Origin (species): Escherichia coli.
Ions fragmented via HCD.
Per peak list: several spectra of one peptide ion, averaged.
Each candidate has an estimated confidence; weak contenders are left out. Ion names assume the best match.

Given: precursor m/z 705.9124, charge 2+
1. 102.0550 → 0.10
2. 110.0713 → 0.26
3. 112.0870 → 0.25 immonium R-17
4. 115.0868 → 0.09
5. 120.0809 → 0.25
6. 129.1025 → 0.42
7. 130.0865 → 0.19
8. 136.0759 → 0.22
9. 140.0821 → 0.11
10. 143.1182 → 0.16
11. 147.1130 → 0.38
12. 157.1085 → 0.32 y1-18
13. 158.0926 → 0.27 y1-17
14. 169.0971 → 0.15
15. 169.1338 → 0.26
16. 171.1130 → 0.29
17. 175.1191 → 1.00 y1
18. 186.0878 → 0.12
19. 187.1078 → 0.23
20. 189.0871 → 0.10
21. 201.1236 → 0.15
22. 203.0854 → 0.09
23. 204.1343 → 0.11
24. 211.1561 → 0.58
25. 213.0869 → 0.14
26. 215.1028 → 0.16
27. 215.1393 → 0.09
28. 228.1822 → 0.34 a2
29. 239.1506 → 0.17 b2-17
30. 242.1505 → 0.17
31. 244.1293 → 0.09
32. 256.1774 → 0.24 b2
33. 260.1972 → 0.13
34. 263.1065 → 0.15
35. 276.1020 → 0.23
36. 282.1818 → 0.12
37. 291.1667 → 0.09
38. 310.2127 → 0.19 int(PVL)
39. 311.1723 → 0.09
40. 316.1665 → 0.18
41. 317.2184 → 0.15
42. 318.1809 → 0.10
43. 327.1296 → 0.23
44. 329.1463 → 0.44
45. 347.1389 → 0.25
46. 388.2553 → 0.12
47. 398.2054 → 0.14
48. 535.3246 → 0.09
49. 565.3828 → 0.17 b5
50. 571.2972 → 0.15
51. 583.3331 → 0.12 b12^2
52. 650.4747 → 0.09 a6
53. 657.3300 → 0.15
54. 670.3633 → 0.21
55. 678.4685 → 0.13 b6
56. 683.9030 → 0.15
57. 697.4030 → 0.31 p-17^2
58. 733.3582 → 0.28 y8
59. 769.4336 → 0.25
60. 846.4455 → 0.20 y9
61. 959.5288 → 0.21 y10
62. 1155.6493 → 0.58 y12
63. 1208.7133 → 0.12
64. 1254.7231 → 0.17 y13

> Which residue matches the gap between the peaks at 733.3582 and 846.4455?
It works out to 113.0873, which fits leucine or isoleucine (L/I) (residue mass 113.0841).

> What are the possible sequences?
1. RVPVLIGTGGTNAR (prob. 0.99)

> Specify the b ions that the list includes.
b2, b5, b6 and b12.

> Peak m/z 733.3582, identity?
m/z 733.3582 represents y8, namely the last 8 residues (GTGGTNAR), charge 1+.

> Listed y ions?
y1, y8, y9, y10, y12 and y13.

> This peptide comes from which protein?
Putative 2-dehydro-3-deoxy-D-gluconate aldolase YagE (yagE, P75682), residues 75 to 88.